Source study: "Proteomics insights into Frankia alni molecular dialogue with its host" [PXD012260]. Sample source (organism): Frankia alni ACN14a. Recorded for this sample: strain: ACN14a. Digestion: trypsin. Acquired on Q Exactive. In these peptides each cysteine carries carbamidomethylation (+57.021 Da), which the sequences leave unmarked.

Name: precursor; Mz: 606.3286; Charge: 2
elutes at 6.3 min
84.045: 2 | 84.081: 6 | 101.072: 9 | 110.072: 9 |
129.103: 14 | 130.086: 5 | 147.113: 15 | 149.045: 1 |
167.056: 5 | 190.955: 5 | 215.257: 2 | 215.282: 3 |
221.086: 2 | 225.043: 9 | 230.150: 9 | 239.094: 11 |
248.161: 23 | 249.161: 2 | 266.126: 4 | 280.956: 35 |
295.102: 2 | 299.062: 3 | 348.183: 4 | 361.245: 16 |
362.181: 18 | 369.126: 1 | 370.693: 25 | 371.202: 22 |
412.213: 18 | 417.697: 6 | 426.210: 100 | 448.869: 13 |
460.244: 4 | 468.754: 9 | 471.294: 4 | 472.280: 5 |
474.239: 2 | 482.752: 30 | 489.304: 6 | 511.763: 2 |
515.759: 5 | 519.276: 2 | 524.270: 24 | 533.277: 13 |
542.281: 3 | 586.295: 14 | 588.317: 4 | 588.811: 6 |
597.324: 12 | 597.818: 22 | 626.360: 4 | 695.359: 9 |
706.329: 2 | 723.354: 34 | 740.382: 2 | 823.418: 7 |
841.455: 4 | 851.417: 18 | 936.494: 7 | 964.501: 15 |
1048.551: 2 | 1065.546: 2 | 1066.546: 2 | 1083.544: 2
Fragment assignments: y1 = 147.113, y2 = 248.161, y3 = 361.245, y4 = 489.304, y5 = 626.360, y7 = 841.455, b3 = 371.202, b5 = 586.295, b6 = 723.354, b6(2+) = 362.181, b7 = 851.417, b7(2+) = 426.210, b8 = 964.501, b8(2+) = 482.752, b9 = 1065.546, b9(2+) = 533.277, y1-H2O = 129.103, y1-NH3 = 130.086, y2-H2O = 230.150, y4-H2O = 471.294, y4-NH3 = 472.280, y9-H2O(2+) = 519.276, b6-NH3 = 706.329, b7-NH3(2+) = 417.697, b8-NH3(2+) = 474.239, b9-H2O(2+) = 524.270, a6 = 695.359, a7 = 823.418, p-H2O(2+) = 597.324, p-NH3(2+) = 597.818, QH internal = 266.126, immonium Q-NH3 = 84.045, immonium K-NH3 = 84.081, immonium Q = 101.072, immonium H = 110.072, b9+i = 1066.546
Leading candidate: RVDSQHQLTK 0.99
Mods: none; Chemical formula: C50H86N18O17; Calculated monoisotopic mass: 1210.6418 Da; Precursor mass error: +0.7 ppm; Matched intensity: 72%; Bond coverage: 6 of 9; From protein: Fructose-1,6-bisphosphatase (glpX, Q0RCQ6); Residues: 316-325; Species: Frankia alni; Precursor neutral mass: 1210.643 Da